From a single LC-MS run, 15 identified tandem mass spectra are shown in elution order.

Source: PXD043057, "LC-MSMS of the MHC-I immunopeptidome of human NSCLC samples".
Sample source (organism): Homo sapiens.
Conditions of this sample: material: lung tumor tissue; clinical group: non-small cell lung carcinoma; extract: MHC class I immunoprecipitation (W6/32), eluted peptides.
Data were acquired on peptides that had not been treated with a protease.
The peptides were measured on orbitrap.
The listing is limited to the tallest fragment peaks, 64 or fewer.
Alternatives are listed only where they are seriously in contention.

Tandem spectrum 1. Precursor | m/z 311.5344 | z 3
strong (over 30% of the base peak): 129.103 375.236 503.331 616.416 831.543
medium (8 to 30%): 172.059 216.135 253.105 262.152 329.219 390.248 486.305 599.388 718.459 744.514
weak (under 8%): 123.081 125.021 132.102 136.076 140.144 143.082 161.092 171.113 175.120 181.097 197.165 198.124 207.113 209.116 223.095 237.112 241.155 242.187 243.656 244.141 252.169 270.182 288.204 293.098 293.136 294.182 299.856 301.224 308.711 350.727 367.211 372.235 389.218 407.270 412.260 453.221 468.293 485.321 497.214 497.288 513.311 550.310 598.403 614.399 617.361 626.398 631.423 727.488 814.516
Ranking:
- TSKIKSRL: confident, 98%
Fragment ions:
y5	616.42
y4	503.33
y3	375.24
y7	831.54
internal SK	216.14
y6	744.51
y4-17	486.31
y5-17	599.39
internal SKI	329.22
y6-17	727.49
internal SK-18	198.12
y4-18	485.32
y7-17	814.52
a2	161.09
internal KSR	372.24
y5^2	308.71
internal KI	242.19
y1	132.10
internal SR	244.14
y2	288.20
y4^2	252.17
y4-17^2	243.66
b4-18	412.26
y7-18^2	407.27
y5-18	598.40

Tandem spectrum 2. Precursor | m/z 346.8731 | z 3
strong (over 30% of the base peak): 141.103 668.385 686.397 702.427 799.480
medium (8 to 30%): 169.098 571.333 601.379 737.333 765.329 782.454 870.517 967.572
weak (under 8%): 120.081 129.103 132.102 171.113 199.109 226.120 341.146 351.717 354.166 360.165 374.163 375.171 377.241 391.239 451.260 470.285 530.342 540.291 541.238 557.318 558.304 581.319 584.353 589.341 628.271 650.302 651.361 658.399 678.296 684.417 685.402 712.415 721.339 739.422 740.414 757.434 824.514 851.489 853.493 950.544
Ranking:
- APAPTARNKL: confident, 99%
Fragment ions:
y7	799.48
y6	702.43
a2	141.10
internal PTARNK	668.39
b2	169.10
y7-17	782.45
y8	870.52
y5	601.38
y9	967.57
y8-17	853.49
y6-17	685.40
internal PT-28	171.11
y1	132.10
y6-18	684.42
internal ARNK	470.29
y4	530.34
y9-17	950.54
internal PTARN	540.29
internal PT	199.11
y5-17	584.35
y6^2	351.72
y7-18^2	391.24

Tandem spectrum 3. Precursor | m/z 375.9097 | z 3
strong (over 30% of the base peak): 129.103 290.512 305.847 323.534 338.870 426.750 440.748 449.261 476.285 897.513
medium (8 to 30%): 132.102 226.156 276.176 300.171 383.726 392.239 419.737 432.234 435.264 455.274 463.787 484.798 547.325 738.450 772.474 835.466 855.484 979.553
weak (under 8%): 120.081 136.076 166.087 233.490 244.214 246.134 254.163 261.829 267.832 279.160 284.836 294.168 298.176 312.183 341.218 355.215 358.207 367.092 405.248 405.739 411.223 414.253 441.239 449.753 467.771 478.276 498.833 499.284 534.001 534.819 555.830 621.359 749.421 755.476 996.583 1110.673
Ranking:
- KPKPKPKVGF: fairly confident, 90%
Fragment ions:
b2	226.16
y5	547.33
y7	772.47
Imm-F	120.08
y1	166.09

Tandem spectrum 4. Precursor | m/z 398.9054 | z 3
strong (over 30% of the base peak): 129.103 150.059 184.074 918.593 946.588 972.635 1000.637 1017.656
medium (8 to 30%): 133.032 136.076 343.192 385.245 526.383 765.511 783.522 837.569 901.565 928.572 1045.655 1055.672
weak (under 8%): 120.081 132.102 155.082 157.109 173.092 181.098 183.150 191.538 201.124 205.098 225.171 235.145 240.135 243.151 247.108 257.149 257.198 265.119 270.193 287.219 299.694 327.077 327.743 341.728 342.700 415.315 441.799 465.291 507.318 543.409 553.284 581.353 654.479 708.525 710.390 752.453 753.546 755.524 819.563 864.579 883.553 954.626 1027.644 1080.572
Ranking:
- RLKKKEYVM: confident, 99%
Fragment ions:
a8	1017.66
a7	918.59
y1	150.06
b7	946.59
Imm-Y	136.08
b8	1045.66
b6-18	765.51
b6	783.52
b7-18	928.57
b4	526.38
b5	654.48
b8-18	1027.64
b2	270.19
b5^2	327.74
a6	755.52

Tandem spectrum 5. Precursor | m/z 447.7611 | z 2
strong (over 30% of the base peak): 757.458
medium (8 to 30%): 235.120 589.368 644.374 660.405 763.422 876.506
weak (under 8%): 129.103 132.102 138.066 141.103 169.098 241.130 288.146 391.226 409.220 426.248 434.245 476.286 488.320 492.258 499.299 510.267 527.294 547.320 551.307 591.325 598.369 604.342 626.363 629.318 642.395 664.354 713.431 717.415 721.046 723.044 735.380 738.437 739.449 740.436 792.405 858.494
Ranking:
- HPATRTVL: confident, 99%
Fragment ions:
y7	757.46
y6	660.41
b7	763.42
y5	589.37
b2	235.12
internal PATRTV	626.36
internal PATRT	527.29
y7-17	740.44
b3-18	288.15
y7-18	739.45
internal PATR	426.25
b6	664.35
y1	132.10
internal PA-28	141.10
internal PA	169.10
y6-18	642.40
y4	488.32

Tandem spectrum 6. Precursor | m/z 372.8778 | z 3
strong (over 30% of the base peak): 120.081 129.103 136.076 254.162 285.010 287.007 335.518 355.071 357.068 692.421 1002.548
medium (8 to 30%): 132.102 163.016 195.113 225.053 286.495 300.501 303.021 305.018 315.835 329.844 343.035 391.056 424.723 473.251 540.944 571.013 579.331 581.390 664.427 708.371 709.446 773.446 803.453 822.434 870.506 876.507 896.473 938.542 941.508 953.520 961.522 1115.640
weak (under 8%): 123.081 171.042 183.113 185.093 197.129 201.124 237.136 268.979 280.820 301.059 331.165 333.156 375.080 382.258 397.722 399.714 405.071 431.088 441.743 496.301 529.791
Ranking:
- RPKNLM[+15.9949]QTL: fairly confident, 90%
Fragment ions:
b6-64	692.42
b2	254.16
y1	132.10
b3	382.26
b4	496.30
b2-17	237.14

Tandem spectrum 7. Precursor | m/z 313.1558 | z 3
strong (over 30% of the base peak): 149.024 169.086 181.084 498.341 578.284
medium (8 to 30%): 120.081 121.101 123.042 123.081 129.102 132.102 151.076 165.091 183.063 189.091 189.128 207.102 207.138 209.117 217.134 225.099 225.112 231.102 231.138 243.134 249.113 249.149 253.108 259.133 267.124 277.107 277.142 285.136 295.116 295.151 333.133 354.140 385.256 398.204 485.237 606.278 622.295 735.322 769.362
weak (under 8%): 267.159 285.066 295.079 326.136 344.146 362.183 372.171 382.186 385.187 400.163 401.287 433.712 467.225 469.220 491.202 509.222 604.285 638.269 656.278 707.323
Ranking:
- APFHSHEL: fairly confident, 90%
Fragment ions:
Imm-F	120.08
y5	622.30
y3	398.20
y4	485.24
y2-18	243.13
y1	132.10
y6	769.36
y5-18	604.29
y4-18	467.23
y6^2	385.19
y7^2	433.71

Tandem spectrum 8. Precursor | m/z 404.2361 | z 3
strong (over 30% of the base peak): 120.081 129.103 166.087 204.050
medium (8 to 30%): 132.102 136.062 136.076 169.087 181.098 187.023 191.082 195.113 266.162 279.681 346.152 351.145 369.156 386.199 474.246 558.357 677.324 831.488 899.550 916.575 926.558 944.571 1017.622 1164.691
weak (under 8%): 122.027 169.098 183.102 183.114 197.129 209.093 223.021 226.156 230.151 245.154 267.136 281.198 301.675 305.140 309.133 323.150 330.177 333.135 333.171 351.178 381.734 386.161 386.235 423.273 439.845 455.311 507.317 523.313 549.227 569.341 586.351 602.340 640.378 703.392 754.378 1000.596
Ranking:
- [-17.0265]-QPHKKTKITF: confident, 99%
Fragment ions:
Imm-F	120.08
y1	166.09
a8	916.58
b8-18	926.56
b7	831.49
b3	346.15
a2	181.10
b4	474.25
b8	944.57
b2-18	191.08
b2	209.09
b5	602.34
b5^2	301.68
y2	267.14
b6	703.39
b9^2	523.31

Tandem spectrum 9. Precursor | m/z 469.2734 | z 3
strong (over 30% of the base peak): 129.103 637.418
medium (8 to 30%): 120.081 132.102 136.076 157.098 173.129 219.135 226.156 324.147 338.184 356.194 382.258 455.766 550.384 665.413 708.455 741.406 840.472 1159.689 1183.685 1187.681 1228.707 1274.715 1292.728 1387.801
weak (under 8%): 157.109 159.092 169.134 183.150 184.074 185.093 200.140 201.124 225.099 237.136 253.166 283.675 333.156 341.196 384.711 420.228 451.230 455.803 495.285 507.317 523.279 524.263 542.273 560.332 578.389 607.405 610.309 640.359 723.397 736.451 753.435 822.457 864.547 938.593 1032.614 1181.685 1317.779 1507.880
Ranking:
- SPRKPVAKWHSL: confident, 99%
Fragment ions:
a6	637.42
a10	1159.69
b10	1187.68
y7	840.47
a7	708.46
y1	132.10
b11	1274.72
y3	356.19
internal PRK	382.26
y2	219.14
y6	741.41
a2	157.10
b6	665.41
y3-18	338.18
b5^2	283.68
y2-18	201.12
internal AKWH	523.28
b2	185.09
b8	864.55
y4-18	524.26
y6-18	723.40
y4	542.27
b9-18	1032.61
Imm-W	159.09
y7-18	822.46
b3	341.20
b7	736.45

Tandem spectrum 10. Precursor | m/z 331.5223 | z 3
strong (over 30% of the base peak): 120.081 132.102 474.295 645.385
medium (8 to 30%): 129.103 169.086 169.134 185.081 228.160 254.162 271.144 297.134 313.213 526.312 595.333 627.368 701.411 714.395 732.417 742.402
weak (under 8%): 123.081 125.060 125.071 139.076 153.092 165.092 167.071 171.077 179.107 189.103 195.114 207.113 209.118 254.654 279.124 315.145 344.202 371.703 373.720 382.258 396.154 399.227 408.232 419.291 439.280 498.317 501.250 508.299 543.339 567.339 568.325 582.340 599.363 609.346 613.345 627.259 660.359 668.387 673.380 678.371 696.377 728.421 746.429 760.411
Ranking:
- RPKGSFSTL: confident, 99%
Fragment ions:
Imm-F	120.08
a6	645.39
y1	132.10
b5	526.31
b2	254.16
a7	732.42
b7-18	742.40
b5-18	508.30
b5-18^2	254.65
b6	673.38
b7-18^2	371.70
b4	439.28
b7	760.41
b3	382.26
a5	498.32

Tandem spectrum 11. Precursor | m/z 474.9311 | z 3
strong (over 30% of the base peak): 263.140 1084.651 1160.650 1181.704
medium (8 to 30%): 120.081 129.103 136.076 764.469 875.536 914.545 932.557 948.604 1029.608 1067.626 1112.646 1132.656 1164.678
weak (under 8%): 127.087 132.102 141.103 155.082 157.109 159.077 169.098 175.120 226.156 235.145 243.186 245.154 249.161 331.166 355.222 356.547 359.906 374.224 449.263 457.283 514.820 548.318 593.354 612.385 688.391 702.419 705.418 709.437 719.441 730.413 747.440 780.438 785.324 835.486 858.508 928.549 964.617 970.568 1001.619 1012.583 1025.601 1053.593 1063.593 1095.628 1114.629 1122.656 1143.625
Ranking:
- RPRLSHKGPMPF: fairly confident, 90%
Fragment ions:
y2	263.14
b10	1160.65
a10	1132.66
b8-18	914.55
b9	1029.61
Imm-F	120.08
b8	932.56
b7	875.54
b10-17	1143.63
b6	747.44
a6	719.44
b6-17	730.41
b7-17	858.51
a9	1001.62
b6^2	374.22
b9-17	1012.58
b5-17	593.35

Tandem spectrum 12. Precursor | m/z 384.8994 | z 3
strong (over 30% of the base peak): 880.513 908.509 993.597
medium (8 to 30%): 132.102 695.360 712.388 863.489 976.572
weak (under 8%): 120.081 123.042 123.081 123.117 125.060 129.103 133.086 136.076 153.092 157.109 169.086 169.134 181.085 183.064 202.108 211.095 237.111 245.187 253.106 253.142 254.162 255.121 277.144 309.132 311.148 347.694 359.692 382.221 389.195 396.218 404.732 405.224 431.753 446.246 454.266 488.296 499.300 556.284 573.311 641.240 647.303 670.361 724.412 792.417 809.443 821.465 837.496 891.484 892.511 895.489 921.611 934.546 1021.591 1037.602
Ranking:
- RPQSSRPVLL: confident, 99%
Fragment ions:
a8	880.51
a9	993.60
b8	908.51
y1	132.10
b6	712.39
b6-17	695.36
b9	1021.59
b2	254.16
b7^2	405.22
b7-17	792.42
b8-17	891.48
b5	556.28
b3	382.22
b7	809.44
b8-17^2	446.25
y2	245.19
b6-18^2	347.69
b7-18^2	396.22

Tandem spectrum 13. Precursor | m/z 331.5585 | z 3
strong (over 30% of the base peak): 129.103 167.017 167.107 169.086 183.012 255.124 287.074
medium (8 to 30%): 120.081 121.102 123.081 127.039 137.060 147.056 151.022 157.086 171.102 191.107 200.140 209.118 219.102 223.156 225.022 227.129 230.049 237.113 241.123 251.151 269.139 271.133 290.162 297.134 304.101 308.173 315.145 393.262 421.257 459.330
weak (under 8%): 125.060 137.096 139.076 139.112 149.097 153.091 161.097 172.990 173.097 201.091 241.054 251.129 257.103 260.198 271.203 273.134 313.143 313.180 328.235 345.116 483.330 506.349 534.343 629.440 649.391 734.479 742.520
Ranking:
- HLGLLKAKL: fairly confident, 90%
Fragment ions:
b3	308.17
b4	421.26
b2	251.15
a2	223.16
a4	393.26
b3-18	290.16
y4	459.33
y2	260.20
y7	742.52
b5	534.34
a5	506.35

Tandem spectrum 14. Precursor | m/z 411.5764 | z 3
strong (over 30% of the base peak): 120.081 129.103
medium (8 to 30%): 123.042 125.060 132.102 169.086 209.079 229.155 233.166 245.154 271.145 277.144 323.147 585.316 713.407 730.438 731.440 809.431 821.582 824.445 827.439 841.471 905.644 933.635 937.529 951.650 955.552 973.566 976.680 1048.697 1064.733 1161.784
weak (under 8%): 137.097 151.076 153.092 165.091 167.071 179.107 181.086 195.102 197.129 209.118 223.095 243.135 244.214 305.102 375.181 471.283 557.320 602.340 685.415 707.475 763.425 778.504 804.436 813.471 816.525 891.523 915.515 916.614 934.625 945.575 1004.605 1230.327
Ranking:
- KLRWFLEQL: fairly confident, 90%
Fragment ions:
Imm-F	120.08
b5	731.44
y1	132.10
b7-18	955.55
b7	973.57
y2-17	243.14

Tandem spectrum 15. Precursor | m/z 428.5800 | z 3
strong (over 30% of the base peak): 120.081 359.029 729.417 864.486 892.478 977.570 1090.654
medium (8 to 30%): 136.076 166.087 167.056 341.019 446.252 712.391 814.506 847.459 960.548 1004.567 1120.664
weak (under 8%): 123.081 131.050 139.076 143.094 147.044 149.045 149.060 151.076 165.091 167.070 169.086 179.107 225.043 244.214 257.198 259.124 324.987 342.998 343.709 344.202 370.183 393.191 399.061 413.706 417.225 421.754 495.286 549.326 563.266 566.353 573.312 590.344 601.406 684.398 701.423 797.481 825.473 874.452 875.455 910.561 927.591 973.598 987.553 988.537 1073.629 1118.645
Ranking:
- YPRGVRYILF: confident, 99%
Fragment ions:
b6	729.42
Imm-F	120.08
a9	1090.65
b7	892.48
a7	864.49
y1	166.09
Imm-Y	136.08
b6-17	712.39
y9	1120.66
b7-17	875.46
a6	701.42
b9	1118.65
internal PRGVR	566.35
b8-18	987.55
b5	573.31
b3	417.23
b8-17	988.54